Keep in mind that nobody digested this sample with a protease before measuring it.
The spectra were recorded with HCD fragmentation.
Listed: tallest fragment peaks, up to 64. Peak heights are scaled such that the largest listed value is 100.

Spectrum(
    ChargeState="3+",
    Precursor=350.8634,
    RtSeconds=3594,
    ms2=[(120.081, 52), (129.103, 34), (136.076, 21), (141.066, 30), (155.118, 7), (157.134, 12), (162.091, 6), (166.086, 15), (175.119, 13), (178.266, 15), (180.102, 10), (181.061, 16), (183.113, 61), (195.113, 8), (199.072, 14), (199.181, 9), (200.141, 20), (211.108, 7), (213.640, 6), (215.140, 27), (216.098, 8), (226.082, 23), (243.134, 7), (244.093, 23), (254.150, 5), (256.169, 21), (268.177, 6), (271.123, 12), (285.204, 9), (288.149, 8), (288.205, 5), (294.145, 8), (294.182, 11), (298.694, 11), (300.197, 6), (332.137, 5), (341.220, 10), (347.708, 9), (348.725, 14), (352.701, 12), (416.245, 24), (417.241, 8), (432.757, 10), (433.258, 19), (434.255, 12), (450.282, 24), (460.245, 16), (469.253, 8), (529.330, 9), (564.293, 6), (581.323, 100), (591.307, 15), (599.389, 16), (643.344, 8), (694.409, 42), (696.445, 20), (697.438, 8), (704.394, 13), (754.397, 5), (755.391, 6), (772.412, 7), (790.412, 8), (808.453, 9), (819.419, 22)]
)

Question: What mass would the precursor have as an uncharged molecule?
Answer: 1049.568 Da, i.e. (m/z − 1.00728) × 3.

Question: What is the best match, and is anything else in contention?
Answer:
1. LENIMRKF [99%]

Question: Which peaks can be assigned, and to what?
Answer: y1 (166.086); y2 (294.182); y3 (450.282); y4 (581.323); y5 (694.409); y5²⁺ (347.708); y6 (808.453); y7²⁺ (469.253); b2 (243.134); y3-NH3 (433.258); y4-NH3 (564.293); y7-H2O²⁺ (460.245); a2 (215.140); MRK internal (416.245); IMRK internal (529.330); F immonium (120.081)

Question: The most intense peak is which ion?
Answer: The peak at m/z 581.323 is y4: the last 4 residues (MRKF), charge 1+.

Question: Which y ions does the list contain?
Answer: y1, y2, y3, y4, y5, y6 and y7.